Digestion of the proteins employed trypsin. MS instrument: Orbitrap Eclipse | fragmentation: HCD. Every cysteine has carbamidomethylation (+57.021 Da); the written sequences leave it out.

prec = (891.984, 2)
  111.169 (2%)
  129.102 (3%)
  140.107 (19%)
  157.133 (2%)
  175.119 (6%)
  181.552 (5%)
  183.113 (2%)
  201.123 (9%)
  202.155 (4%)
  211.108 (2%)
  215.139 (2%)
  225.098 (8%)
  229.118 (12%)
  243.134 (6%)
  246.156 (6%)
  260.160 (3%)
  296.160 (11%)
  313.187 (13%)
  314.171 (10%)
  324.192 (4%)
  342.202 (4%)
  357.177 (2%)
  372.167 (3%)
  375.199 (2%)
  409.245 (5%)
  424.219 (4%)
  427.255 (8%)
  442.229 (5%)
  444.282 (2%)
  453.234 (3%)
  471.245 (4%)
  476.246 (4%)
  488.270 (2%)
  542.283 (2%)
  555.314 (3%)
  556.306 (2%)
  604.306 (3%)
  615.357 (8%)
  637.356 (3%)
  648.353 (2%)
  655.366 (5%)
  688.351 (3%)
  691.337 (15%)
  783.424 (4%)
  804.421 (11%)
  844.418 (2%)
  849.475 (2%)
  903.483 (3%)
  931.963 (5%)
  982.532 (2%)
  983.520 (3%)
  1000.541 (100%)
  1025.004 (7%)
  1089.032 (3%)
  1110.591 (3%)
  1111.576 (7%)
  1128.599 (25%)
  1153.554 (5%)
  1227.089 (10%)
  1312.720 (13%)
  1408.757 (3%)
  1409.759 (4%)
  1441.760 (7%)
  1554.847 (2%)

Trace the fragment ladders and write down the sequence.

The precursor sits at m/z 891.984 with charge 2+, so the neutral mass is 1781.953 Da.

y ions read from the C-terminal end; the starting point is water plus a proton (19.018):
y1 175.119: +156.101 = R
y2 246.156: +71.037 = A
y3 375.199: +129.043 = E
y4 476.246: +101.047 = T
y5 604.306: +128.060 = Q
y6 691.337: +87.031 = S
y7 804.421: +113.084 = L/I
y8 903.483: +99.062 = V
y9 1000.541: +97.058 = P
y10 1128.599: +128.058 = Q
y? 1312.720: +184.121 = a gap (could be A + L/I, in either order)
y? 1441.760: +129.040 = E
y? 1554.847: +113.087 = L/I
End of the y ladder to MH+: 228.11 = a gap (could be D + L/I, or E + V, in either order)

Beginning at a proton (1.007), read the b ions from the N-terminus:
b2 229.118: +228.111 = a gap (could be D + L/I, or E + V, or M + P, in either order)
b3 342.202: +113.084 = L/I
b4 471.245: +129.043 = E
b? 655.366: +184.121 = a gap (could be A + L/I, in either order)
b? 783.424: +128.058 = Q
b? 1408.757: +625.333 = a gap of unknown composition
From the end of the b ladder to the whole peptide (MH+, less water): 356.19 = a gap of unknown composition

Result: [228.111]LE[184.121]QPVLSQTEAR, incomplete where a mass is shown. Each L may be isoleucine.

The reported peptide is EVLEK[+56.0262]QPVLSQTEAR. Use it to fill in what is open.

228.111: EV, 228.111 by calculation
184.121: K[+56.0262], 184.121 by calculation
Calculated mass 1781.952 Da; observed 1781.953 Da.

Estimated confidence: 90%
Matched peaks: 175.12 y1; 201.12 a2; 211.11 b2-18; 215.14 internal LE-28; 229.12 b2; 243.13 internal LE; 246.16 y2; 296.16 internal EK[+56.0262]-18; 313.19 internal K[+56.0262]Q; 314.17 internal EK[+56.0262]; 324.19 b3-18; 342.20 b3; 375.20 y3; 409.25 internal LEK[+56.0262]-18; 424.22 internal EK[+56.0262]Q-18; 427.26 internal LEK[+56.0262]; 442.23 internal EK[+56.0262]Q; 453.23 b4-18; 471.25 b4; 476.25 y4; 555.31 internal LEK[+56.0262]Q; 604.31 y5; 637.36 b5-18; 648.35 y11-17^2+; 655.37 b5; 691.34 y6; 783.42 b6; 804.42 y7; 903.48 y8; 982.53 y9-18; 983.52 y9-17; 1000.54 y9; 1110.59 y10-18; 1111.58 y10-17; 1128.60 y10; 1312.72 y11; 1408.76 b12; 1409.76 b12 isotope; 1441.76 y12; 1554.85 y13